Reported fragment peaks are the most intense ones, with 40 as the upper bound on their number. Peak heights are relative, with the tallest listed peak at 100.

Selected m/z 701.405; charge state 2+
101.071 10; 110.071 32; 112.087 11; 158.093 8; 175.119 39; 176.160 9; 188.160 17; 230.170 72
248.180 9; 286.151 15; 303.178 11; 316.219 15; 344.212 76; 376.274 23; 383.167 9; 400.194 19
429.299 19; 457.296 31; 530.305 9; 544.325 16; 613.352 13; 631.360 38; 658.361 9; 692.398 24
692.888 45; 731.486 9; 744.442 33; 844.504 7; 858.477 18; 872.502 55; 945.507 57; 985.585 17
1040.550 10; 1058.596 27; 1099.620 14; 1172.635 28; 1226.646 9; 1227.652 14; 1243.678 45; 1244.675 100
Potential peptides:
1. [TMT6plex]-NISSLQLNQR	almost certain
PTMs: a TMT 6/10/11-plex tag on the N-terminus
Chemical formula: C56[13C]4H105N18[15N]O19
Theoretical neutral mass: 1400.7939 Da
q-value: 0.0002
Fragment assignments:
101.07: imm(Q)
112.09: imm(R-NH3)
158.09: y1-NH3
175.12: y1
230.17: tag ion
286.15: y2-NH3
303.18: y2
316.22: a1
344.21: b1
400.19: y3-NH3
429.30: a2
457.30: b2
530.31: y4
544.33: b3
613.35: b4-H2O
631.36: b4
658.36: y5
692.40: parent-H2O(2+)
692.89: parent-NH3(2+)
744.44: b5
844.50: a6
858.48: y7
872.50: b6
945.51: y8
985.59: b7
1058.60: y9
1099.62: b8

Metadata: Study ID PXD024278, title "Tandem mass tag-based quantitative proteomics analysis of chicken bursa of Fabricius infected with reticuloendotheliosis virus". Sample origin: Gallus gallus. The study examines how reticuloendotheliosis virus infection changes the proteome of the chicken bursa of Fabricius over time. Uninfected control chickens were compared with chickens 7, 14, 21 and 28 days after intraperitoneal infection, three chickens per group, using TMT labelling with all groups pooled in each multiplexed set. Sample details: strain: specific-pathogen-free chicken; material: bursa of Fabricius; fraction: 5. The sample was digested using trypsin. Acquired on Q Exactive Plus with HCD.